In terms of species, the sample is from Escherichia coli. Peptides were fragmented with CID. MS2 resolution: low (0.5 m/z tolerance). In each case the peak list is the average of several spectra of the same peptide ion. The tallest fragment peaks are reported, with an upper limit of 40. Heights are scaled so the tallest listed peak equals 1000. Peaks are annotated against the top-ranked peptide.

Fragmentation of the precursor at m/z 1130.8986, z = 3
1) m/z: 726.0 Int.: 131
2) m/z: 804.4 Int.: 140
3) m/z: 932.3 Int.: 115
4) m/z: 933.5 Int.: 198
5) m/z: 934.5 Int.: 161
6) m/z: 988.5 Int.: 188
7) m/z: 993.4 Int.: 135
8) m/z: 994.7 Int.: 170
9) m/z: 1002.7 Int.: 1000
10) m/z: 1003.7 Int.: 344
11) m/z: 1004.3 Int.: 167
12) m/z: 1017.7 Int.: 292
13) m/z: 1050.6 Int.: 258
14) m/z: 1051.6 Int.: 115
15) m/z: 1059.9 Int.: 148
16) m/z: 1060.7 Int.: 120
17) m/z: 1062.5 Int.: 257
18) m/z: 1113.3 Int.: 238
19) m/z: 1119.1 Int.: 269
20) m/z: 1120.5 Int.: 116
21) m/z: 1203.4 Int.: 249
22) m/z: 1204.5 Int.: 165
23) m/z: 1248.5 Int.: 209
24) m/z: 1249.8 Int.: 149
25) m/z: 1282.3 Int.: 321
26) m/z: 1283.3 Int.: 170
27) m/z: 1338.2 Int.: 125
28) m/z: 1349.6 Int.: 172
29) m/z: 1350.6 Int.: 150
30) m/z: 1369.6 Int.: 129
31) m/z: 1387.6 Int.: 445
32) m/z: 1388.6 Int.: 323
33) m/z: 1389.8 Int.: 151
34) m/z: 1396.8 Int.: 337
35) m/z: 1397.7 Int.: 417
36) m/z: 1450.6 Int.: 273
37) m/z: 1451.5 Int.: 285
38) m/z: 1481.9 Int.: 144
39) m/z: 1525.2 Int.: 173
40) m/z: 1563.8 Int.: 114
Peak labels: 726.0 = y(11)(2+) | 804.4 = y(6) | 933.5 = y(7) | 993.4 = y(16)-H2O(2+) | 1002.7 = y(16)(2+) | 1059.9 = y(17)(2+) | 1062.5 = y(8) | 1203.4 = y(20)(2+) | 1248.5 = y(9) | 1282.3 = y(22)(2+) | 1349.6 = y(10) | 1350.6 = y(10)+i | 1369.6 = b(14)-H2O | 1387.6 = b(14) or b(25)(2+) | 1396.8 = y(24)(2+) | 1450.6 = y(11) | 1451.5 = y(11)+i | 1481.9 = y(26)(2+) | 1525.2 = y(27)(2+) | 1563.8 = y(12)
Peptide matches: {"ELVSGLTQSATGKDPEITITTWEEWNSNRK": 0.90}
Modifications: none
Elemental formula: C147H232N40O52
Monoisotopic mass: 3389.6739 Da
Intensity explained: 55%
Source protein: Uncharacterized protein YdiZ (ydiZ, P64479)
Location: 67-96
Order taken from the database: E1-V3, G5-L6, T7-Q8, S9-A10, T11-K13, P15-T18, W25-K30